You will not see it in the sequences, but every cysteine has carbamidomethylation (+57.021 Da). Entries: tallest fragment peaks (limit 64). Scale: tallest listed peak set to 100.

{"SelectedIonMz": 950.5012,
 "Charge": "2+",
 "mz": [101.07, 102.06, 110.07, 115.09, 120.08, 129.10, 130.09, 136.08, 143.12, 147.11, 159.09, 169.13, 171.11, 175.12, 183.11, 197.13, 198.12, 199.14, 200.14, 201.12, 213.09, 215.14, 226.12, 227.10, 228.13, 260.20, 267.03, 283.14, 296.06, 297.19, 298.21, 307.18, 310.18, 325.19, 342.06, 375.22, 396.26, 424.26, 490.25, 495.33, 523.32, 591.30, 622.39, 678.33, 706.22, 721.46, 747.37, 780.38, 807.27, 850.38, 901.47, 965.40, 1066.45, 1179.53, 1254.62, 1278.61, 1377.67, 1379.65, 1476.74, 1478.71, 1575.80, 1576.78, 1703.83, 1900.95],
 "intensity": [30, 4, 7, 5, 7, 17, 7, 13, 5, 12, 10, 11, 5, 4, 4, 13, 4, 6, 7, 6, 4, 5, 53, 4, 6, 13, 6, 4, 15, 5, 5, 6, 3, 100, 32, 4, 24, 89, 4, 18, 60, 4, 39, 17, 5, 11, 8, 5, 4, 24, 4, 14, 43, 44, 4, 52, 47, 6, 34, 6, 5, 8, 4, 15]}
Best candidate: VPQVVVVITDGDSTDDIK
Match probability: 99%
Other possibilities: none found
Modified residues: none
Mass error: +2.2 ppm
Intensity explained: 80%
Bonds covered: 15 of 17
Organism: Danio rerio
Observed mass: 1898.988 Da
Order taken from the database: V1-P2, G11-D12
Assignments: b3 = 325.19, b4 = 424.26, b5 = 523.32, int PQ = 226.12, y12 = 1278.61, y13 = 1377.67, y11 = 1179.53, y10 = 1066.45, b6 = 622.39, y14 = 1476.74, Q immonium = 101.07, y8 = 850.38, a4 = 396.26, a5 = 495.33, y1-18 = 129.10, y6 = 678.33, y9 = 965.40, y2 = 260.20, b2 = 197.13, y1 = 147.11, a2 = 169.13, b7 = 721.46, y1-17 = 130.09, int QV-28 = 200.14, b3-18 = 307.18, int QV = 228.13, int VV = 199.14, y15 = 1575.80, a3 = 297.19, int VVV = 298.21, int IT = 215.14, int PQ-28 = 198.12, y3 = 375.22, y4 = 490.25, y5 = 591.30

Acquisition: Sampled organism(s): Danio rerio. Digested with trypsin. Acquisition was done on Q Exactive. Fragments with a clear isotope pattern were recalculated as singly charged ions.